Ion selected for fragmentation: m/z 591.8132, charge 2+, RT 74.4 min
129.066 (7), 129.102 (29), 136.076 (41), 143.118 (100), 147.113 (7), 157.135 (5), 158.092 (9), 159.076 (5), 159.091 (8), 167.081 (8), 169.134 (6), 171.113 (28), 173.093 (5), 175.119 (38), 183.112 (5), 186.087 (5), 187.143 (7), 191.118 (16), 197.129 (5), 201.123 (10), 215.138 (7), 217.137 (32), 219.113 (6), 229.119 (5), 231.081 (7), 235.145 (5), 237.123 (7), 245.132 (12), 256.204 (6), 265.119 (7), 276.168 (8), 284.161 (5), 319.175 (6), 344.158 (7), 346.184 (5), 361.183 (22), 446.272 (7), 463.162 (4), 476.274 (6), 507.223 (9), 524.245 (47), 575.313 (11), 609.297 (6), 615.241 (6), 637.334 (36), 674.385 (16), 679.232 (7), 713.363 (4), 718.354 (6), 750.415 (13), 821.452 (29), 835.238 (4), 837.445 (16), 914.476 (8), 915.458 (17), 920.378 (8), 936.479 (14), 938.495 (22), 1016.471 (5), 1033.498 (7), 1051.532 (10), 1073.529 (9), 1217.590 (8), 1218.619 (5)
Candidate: MLTYVESAIR
Estimated probability: 0.99
Other contenders: none
Error: +0.3 ppm; Intensity explained: 25%; Cleavages seen: 6 of 9; Organism: Cupriavidus metallidurans; Observed mass: 1181.612 Da; Specificity: one end was not made by the enzyme
Peak assignments: 136.076 Y immonium | 158.092 y1-NH3 | 175.119 y1 | 217.137 a2 | 245.132 b2 | 346.184 b3 | 446.272 y4 | 575.313 y5 | 674.385 y6 | 837.445 y7 | 938.495 y8

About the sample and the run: The sample analysed here came from Cupriavidus metallidurans CH34. The digesting enzyme was trypsin. Instrument = Orbitrap Exploris 480; fragmentation = HCD.